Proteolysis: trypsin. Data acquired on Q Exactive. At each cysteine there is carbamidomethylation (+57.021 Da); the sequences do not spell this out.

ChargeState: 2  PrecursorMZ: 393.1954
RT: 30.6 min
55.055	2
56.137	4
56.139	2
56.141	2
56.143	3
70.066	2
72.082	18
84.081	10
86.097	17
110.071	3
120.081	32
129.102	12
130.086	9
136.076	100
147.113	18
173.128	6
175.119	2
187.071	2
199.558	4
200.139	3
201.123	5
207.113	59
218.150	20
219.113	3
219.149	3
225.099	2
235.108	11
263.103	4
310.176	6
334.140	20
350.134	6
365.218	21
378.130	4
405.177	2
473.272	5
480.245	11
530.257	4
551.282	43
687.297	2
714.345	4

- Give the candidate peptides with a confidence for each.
  1. AYADFAK 99%

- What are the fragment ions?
  147.113 = y1 | 218.150 = y2 | 365.218 = y3 | 480.245 = y4 | 551.282 = y5 | 714.345 = y6 | 235.108 = b2 | 129.102 = y1-H2O | 130.086 = y1-NH3 | 200.139 = y2-H2O | 201.123 = y2-NH3 | 207.113 = a2 | 187.071 = int. AD | 219.113 = int. FA | 263.103 = int. DF | 334.140 = int. ADF | 350.134 = int. YAD | 405.177 = int. ADFA | 84.081 = imm K-NH3 | 120.081 = imm F | 136.076 = imm Y

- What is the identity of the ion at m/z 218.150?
  m/z 218.150 is due to y2, that is, the last 2 residues (AK), charge 1+.

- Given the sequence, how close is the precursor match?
  The deviation from the calculated m/z of 393.1951 is +0.9 ppm.

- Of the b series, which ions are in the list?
  b2.

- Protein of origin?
  ABC transporter, solute-binding protein (FUT82_03720, A0A0B7H298, Treponema phagedenis), residues 234 to 240.